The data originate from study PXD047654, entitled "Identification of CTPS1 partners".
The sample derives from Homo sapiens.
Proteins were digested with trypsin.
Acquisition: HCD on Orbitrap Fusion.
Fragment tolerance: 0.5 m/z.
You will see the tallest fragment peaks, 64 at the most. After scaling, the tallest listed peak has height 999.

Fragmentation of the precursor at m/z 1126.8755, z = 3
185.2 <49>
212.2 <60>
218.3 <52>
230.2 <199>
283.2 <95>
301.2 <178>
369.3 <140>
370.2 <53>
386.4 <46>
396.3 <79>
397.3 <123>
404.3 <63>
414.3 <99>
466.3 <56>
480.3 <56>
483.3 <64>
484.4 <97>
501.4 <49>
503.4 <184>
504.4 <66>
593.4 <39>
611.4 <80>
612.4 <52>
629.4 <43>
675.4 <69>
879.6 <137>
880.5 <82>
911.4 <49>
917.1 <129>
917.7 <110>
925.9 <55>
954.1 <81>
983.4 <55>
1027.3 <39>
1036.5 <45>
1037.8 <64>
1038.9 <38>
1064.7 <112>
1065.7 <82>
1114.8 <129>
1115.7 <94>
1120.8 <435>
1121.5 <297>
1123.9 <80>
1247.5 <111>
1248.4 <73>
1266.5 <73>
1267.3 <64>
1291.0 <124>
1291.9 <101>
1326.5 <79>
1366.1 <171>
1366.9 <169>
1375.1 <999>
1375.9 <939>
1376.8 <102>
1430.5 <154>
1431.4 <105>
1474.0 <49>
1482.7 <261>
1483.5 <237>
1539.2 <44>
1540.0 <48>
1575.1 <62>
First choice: QTAISQPASGNTFSHHSMVSMLGKGFGDVGEAK as its M+2 isotope
Confidence: 0.50
Other candidates: QTAISQPASGN(deam)TFSHHSMVSMLGKGFGDVGEAK as its M+1 isotope 0.45
The 1 Da shift has two readings: isotope or deamidation.
Protein match: Ubiquitin-associated protein 2-like (UBAP2L, Q14157)
Protein positions: 321-353
Taxon: Homo sapiens
Observed mass: 3377.605 Da (M+2 peak)
Annotation (best match):
  218.3 y2 +AK
  404.3 y4 +GE
  503.4 y5 +V
  675.4 y7 +GD
  879.6 y9 +GF
  1064.7 y11 +GK
  1037.8 y20(2+)
  1247.5 y24(2+)
  1291.0 y25(2+) +S
  1326.5 y26(2+) +A
  1375.1 y27(2+) +P
  1482.7 y29(2+) +SQ
  230.2 b2 +QT
  301.2 b3 +A
  414.3 b4 +I
  501.4 b5 +S
  629.4 b6 +Q
  212.2 b2-H2O
  283.2 b3-H2O
  396.3 b4-H2O
  397.3 b4-NH3
  483.3 b5-H2O
  484.4 b5-NH3
  611.4 b6-H2O
  880.5 y9 isotope
  1065.7 y11 isotope